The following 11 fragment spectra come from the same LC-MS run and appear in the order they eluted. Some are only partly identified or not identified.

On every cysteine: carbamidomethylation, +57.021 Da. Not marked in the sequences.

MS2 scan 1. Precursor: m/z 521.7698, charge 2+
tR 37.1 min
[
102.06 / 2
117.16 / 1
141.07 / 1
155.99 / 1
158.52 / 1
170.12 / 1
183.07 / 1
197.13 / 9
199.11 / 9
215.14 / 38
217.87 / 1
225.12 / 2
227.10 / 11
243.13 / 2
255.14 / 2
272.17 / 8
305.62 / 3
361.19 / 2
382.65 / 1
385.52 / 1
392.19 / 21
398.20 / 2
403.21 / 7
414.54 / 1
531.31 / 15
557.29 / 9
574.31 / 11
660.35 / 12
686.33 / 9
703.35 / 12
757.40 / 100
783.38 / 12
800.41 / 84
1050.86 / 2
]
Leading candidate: ELPEK(carb)MPR, 90%
PTMs: carbamylation on K5
Elemental formula: C44H75N13O14S
Observed mass: 1041.525 Da
Order not fixed by the main ion series: E1-L2, P7-R8
Peak annotations: 272.17 = y2+, 403.21 = y3+, 574.31 = y4+, 703.35 = y5+, 800.41 = y6+, 243.13 = b2+, 255.14 = y2-NH3+, 557.29 = y4-NH3+, 686.33 = y5-NH3+, 783.38 = y6-NH3+, 392.19 = y6-NH3++, 225.12 = b2-H2O+, 102.06 = a1+, 215.14 = a2+, 199.11 = internal-PE-CO, 227.10 = internal-PE, 398.20 = internal-PEK(carb)

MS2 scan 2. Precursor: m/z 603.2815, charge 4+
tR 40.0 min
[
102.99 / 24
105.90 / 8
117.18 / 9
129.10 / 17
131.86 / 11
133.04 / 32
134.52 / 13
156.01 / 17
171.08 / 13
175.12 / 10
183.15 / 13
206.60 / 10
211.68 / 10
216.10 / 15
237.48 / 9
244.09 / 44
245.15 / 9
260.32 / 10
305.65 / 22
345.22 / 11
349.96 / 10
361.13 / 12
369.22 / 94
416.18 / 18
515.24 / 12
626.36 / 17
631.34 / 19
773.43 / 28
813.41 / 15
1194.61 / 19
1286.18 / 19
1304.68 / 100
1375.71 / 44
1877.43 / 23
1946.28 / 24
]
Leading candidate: ATNEVGSDTCACTVK(ac)FKEPPR at M+1, 90%
PTMs: acetylation on K15
Elemental formula: C100H161N29O36S2
Observed mass: 2409.097 Da (M+1 peak)
Order not fixed by the main ion series: A1-E4, G6-K15, K17-E18
Peak annotations: 175.12 = y1+, 369.22 = y3+, 626.36 = y5+, 773.43 = y6+, 416.18 = b4+, 515.24 = b5+, 361.13 = internal-GSDT, 133.04 = imm. C(cam)

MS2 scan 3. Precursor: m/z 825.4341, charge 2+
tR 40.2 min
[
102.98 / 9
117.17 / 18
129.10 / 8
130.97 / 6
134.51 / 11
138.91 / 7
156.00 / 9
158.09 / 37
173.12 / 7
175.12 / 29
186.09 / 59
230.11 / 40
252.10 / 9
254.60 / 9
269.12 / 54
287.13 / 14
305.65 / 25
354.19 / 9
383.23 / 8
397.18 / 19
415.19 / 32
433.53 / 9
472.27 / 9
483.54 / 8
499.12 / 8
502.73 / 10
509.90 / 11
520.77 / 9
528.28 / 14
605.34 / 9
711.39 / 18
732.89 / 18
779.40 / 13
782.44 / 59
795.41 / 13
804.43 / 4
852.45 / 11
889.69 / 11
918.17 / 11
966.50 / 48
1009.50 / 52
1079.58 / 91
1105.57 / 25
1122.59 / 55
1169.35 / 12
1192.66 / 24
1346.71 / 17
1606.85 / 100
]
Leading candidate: NATQILNEKEYK(carb)R, 35% / NATQILNEK(carb)EYKR, 35% / something unlisted, 30%
The fragments leave the site open.
Observed mass: 1648.854 Da
Peak annotations, taking the likeliest candidate: 175.12 = y1+, 1009.50 = y7+, 1122.59 = y8+, 732.89 = y11++, 186.09 = b2+, 287.13 = b3+, 415.19 = b4+, 528.28 = b5+, 1105.57 = y8-NH3+, 1346.71 = y10-NH3+, 269.12 = b3-H2O+, 397.18 = b4-H2O+, 158.09 = a2+

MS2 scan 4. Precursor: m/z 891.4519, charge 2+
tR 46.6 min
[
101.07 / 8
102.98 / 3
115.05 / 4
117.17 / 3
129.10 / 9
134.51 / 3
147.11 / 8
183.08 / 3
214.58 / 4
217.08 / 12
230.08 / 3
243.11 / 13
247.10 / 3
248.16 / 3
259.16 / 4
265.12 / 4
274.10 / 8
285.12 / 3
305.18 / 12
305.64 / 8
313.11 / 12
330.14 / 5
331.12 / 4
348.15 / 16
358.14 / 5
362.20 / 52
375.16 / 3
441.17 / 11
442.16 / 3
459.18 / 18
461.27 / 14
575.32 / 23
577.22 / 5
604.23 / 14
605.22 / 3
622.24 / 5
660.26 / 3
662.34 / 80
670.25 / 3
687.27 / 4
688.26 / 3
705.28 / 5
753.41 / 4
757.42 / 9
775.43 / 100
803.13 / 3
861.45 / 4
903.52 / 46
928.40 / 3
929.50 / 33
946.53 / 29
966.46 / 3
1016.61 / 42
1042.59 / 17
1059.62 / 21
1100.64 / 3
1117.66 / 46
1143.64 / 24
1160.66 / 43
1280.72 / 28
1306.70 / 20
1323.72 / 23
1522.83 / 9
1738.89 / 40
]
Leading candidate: TDGGQYTLK(carb)LSNVGGTK, 90%
PTMs: carbamylation on K9
Elemental formula: C75H124N22O28
Observed mass: 1780.889 Da
Order not fixed by the main ion series: T1-D2
Peak annotations: 147.11 = y1+, 248.16 = y2+, 305.18 = y3+, 362.20 = y4+, 461.27 = y5+, 575.32 = y6+, 662.34 = y7+, 775.43 = y8+, 946.53 = y9+, 1059.62 = y10+, 1160.66 = y11+, 1323.72 = y12+, 217.08 = b2+, 274.10 = b3+, 331.12 = b4+, 459.18 = b5+, 622.24 = b6+, 129.10 = y1-H2O+, 757.42 = y8-H2O+, 929.50 = y9-NH3+, 1042.59 = y10-NH3+, 1143.64 = y11-NH3+, 1306.70 = y12-NH3+, 313.11 = b4-H2O+, 441.17 = b5-H2O+, 442.16 = b5-NH3+, 604.23 = b6-H2O+, 605.22 = b6-NH3+, 705.28 = b7-H2O+, 115.05 = internal-GG, 230.08 = internal-DGG, 243.11 = internal-GGQ, 247.10 = internal-YT-H2O, 265.12 = internal-YT, 358.14 = internal-DGGQ, 101.07 = imm. Q

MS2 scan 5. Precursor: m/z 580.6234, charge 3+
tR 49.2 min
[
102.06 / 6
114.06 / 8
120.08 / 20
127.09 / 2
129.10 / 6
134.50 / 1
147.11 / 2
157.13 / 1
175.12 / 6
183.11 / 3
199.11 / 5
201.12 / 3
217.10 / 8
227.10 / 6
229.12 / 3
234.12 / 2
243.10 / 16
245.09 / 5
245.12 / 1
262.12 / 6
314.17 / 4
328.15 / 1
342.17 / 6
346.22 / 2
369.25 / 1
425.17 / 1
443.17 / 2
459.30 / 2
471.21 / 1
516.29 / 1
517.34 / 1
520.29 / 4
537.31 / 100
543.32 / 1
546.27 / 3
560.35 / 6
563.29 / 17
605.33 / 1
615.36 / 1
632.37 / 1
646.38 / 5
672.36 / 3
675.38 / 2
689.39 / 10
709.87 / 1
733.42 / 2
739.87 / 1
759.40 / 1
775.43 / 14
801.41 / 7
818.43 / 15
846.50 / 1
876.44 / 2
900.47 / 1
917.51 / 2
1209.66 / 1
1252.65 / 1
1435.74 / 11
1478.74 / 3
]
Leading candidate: no reliable match
Observed mass: 1738.848 Da

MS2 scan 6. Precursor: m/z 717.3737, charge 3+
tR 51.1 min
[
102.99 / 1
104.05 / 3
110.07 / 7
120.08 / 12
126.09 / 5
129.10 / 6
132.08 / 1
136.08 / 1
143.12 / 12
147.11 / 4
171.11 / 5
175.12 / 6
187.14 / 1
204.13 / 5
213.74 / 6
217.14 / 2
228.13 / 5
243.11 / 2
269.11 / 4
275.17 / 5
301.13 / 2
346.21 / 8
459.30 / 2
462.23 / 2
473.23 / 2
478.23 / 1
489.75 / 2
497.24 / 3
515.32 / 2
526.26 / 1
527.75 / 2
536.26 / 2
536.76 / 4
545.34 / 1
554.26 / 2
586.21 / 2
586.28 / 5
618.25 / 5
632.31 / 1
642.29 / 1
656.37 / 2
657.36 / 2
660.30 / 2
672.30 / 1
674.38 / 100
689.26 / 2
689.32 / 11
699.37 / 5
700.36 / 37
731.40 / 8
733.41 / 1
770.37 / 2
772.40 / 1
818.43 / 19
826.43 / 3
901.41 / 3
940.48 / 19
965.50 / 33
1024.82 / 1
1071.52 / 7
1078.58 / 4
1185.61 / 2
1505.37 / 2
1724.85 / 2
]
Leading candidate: AVNQDKK(ac)NMLFSGTNIAAGK at M+1, 80% / AVNQDK(ac)KNMLFSGTNIAAGK at M+1, 15%
The fragments leave the site open.
Observed mass: 2149.099 Da (M+1 peak)
Peak annotations, taking the likeliest candidate: 147.11 = y1+, 204.13 = y2+, 275.17 = y3+, 346.21 = y4+, 674.38 = y7+, 731.40 = y8+, 818.43 = y9+, 965.50 = y10+, 1078.58 = y11+, 171.11 = b2+, 826.43 = b7+, 940.48 = b8+, 1071.52 = b9+, 536.26 = b9++, 129.10 = y1-H2O+, 656.37 = y7-H2O+, 657.36 = y7-NH3+, 462.23 = b8-NH3++, 527.75 = b9-NH3++, 143.12 = a2+, 228.13 = internal-NI, 243.11 = internal-NQ, 104.05 = imm. M, 120.08 = imm. F, 126.09 = imm. K(ac)-NH3, 536.76 = b9++ 13C

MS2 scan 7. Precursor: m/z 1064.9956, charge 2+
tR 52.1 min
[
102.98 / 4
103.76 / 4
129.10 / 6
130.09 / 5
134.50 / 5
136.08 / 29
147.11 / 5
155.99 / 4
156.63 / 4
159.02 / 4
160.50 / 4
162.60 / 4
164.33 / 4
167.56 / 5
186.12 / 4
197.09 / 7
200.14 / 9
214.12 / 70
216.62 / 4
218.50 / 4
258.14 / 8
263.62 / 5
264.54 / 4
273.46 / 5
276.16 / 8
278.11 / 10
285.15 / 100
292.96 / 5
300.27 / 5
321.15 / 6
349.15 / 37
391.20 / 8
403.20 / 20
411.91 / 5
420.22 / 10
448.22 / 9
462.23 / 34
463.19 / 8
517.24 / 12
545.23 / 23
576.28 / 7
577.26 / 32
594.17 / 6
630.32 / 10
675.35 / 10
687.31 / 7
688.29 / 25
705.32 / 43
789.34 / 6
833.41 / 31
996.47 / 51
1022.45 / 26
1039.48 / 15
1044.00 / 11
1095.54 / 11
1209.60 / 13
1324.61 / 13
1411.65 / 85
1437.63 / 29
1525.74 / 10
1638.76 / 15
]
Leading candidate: VNAYNLSDN(deam)VYK(ac)QDWEK, 50% / VNAYNLSDNVYK(ac)QDWEK at M+1, 30% / something unlisted, 20%
The extra dalton could be deamidation or an isotope peak.
Observed mass: 2127.977 Da
Peak annotations, taking the likeliest candidate: 147.11 = y1+, 276.16 = y2+, 462.23 = y3+, 577.26 = y4+, 705.32 = y5+, 214.12 = b2+, 285.15 = b3+, 448.22 = b4+, 675.35 = b6+, 129.10 = y1-H2O+, 130.09 = y1-NH3+, 258.14 = y2-H2O+, 687.31 = y5-H2O+, 688.29 = y5-NH3+, 1437.63 = y11-NH3+, 197.09 = b2-NH3+, 545.23 = b5-NH3+, 186.12 = a2+, 420.22 = a4+, 278.11 = internal-YN, 349.15 = internal-NAY, 391.20 = internal-YNL, 463.19 = internal-NAYN, 136.08 = imm. Y

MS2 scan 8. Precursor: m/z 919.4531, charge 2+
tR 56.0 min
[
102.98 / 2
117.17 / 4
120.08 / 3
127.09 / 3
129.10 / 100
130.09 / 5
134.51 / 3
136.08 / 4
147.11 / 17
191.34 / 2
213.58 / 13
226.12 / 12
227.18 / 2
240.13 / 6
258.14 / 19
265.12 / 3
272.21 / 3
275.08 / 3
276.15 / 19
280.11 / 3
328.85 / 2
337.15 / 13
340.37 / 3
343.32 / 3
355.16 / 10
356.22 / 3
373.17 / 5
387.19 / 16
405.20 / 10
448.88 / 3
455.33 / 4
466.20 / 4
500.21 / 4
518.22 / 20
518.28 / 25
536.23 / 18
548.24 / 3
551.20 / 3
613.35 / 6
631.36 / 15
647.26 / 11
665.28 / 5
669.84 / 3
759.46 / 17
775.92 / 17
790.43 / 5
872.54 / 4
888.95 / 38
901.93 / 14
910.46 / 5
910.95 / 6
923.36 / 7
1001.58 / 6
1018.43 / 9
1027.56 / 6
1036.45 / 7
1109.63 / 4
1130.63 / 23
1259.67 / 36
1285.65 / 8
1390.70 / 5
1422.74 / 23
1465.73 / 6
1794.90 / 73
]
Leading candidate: EDKYEEEIK(ac)LLEEK at M+1, 99%
PTMs: acetylation on K9
Elemental formula: C81H129N17O31
Observed mass: 1836.892 Da (M+1 peak)
Order not fixed by the main ion series: E1-K3
Peak annotations: 147.11 = y1+, 276.15 = y2+, 405.20 = y3+, 518.28 = y4+, 631.36 = y5+, 373.17 = b3+, 536.23 = b4+, 665.28 = b5+, 923.36 = b7+, 1036.45 = b8+, 129.10 = y1-H2O+, 130.09 = y1-NH3+, 258.14 = y2-H2O+, 387.19 = y3-H2O+, 613.35 = y5-H2O+, 355.16 = b3-H2O+, 518.22 = b4-H2O+, 647.26 = b5-H2O+, 1018.43 = b8-H2O+, 356.22 = internal-LLE, 551.20 = internal-YEEE, 136.08 = imm. Y

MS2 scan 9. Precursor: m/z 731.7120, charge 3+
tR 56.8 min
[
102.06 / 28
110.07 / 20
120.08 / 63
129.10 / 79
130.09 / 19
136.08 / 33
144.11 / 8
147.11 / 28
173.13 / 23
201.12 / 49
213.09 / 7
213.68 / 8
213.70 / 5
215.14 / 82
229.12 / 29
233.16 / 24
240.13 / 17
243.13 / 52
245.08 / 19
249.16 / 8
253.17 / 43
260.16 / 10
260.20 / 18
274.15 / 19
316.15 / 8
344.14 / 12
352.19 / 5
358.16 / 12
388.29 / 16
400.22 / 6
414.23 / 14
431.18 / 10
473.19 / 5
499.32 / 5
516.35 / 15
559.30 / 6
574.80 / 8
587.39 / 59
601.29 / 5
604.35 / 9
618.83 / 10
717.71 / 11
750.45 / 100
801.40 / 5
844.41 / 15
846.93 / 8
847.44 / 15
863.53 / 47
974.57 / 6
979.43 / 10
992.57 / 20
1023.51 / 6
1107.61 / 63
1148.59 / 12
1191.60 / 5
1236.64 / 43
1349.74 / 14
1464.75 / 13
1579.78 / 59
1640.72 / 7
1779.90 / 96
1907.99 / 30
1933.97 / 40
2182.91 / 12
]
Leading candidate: LEK(carb)SIDDLEDELYAQKLK, 90%
PTMs: carbamylation on K3
Elemental formula: C96H157N23O35
Observed mass: 2192.114 Da
Order not fixed by the main ion series: L1-E2
Peak annotations: 147.11 = y1+, 260.20 = y2+, 388.29 = y3+, 516.35 = y4+, 587.39 = y5+, 750.45 = y6+, 863.53 = y7+, 992.57 = y8+, 1107.61 = y9+, 1236.64 = y10+, 618.83 = y10++, 1349.74 = y11+, 1464.75 = y12+, 1579.78 = y13+, 846.93 = y14++, 1779.90 = y15+, 243.13 = b2+, 414.23 = b3+, 844.41 = b7+, 129.10 = y1-H2O+, 130.09 = y1-NH3+, 499.32 = y4-NH3+, 974.57 = y8-H2O+, 215.14 = a2+, 173.13 = internal-SI-CO, 201.12 = internal-SI, 229.12 = internal-ID, 245.08 = internal-ED, 316.15 = internal-SID, 344.14 = internal-IDD, 358.16 = internal-DLE, 431.18 = internal-SIDD, 473.19 = internal-DDLE, 102.06 = imm. E, 136.08 = imm. Y

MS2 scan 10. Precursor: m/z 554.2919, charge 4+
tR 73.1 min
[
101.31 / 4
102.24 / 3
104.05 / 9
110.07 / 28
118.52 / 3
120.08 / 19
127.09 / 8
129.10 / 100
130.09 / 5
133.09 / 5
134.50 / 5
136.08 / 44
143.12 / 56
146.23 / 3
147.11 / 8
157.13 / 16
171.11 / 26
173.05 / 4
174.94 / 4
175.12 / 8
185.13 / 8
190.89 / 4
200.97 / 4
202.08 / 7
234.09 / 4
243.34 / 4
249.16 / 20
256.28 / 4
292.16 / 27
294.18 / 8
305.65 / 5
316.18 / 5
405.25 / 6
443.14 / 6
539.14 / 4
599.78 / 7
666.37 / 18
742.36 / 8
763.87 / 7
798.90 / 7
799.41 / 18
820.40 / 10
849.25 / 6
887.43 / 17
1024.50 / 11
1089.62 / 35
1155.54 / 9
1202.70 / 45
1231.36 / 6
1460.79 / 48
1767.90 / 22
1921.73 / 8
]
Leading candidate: VAIYK(ac)LTGAVMHYGNMKFK at M+1, 90%
PTMs: acetylation on K5
Elemental formula: C103H161N25O25S2
Observed mass: 2213.138 Da (M+1 peak)
Order not fixed by the main ion series: V1-A2, I3-K5, T7-V10, H12-K17
Peak annotations: 147.11 = y1+, 294.18 = y2+, 1024.50 = y8+, 1155.54 = y9+, 742.36 = y13++, 798.90 = y14++, 171.11 = b2+, 129.10 = y1-H2O+, 130.09 = y1-NH3+, 405.25 = y3-NH3+, 143.12 = a2+, 104.05 = imm. M, 110.07 = imm. H, 120.08 = imm. F, 136.08 = imm. Y, 799.41 = y14++ 13C

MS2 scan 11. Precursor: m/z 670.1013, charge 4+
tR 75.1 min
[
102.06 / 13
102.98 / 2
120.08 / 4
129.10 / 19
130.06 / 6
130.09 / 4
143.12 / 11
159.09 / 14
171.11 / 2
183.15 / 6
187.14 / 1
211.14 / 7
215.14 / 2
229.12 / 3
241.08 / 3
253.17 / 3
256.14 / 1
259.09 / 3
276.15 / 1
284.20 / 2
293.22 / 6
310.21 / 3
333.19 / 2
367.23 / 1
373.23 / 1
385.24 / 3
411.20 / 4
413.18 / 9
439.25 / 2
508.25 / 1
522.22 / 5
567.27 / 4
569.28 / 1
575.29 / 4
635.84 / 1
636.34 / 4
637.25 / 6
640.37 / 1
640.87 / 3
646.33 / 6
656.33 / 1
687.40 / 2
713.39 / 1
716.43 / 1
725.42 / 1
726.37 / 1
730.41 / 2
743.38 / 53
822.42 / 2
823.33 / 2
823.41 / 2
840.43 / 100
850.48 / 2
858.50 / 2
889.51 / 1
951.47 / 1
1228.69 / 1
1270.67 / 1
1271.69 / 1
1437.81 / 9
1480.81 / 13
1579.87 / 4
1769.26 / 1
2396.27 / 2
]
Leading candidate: KMLK(carb)WKPWEPLVEEPPANQWK, 55% / KMLKWK(carb)PWEPLVEEPPANQWK, 30% / something unlisted, 15%
The fragments leave the site open.
Observed mass: 2676.376 Da
Peak annotations, taking the likeliest candidate: 333.19 = y2+, 575.29 = y4+, 646.33 = y5+, 743.38 = y6+, 840.43 = y7+, 373.23 = b3+, 730.41 = b5+, 858.50 = b6+, 1270.67 = b9+, 635.84 = b9++, 1480.81 = b11+, 1579.87 = b12+, 129.10 = y1-H2O+, 130.09 = y1-NH3+, 823.41 = y7-NH3+, 951.47 = y8-H2O+, 183.15 = internal-PL-CO, 211.14 = internal-PL, 229.12 = internal-VE, 241.08 = internal-EE-H2O, 259.09 = internal-EE, 310.21 = internal-PLV, 411.20 = internal-PANQ, 413.18 = internal-PWE, 439.25 = internal-EPLV, 508.25 = internal-PPANQ, 102.06 = imm. E, 159.09 = imm. W

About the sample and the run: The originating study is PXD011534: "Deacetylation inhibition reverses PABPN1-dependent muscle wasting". The analysed material came from Mus musculus. The study asks how reduced PABPN1 levels cause muscle wasting by comparing proteome and acetylome of mouse muscles expressing shRNA against PABPN1 with control muscles. Acetylated peptides were enriched with anti-acetyl-lysine beads and analysed alongside total proteomes. Sample details: genotype: PABPN1 knockdown (shRNA); extract: acetyl-lysine peptide enrichment. Protease for the digest: trypsin. The instrument in this experiment was Q Exactive.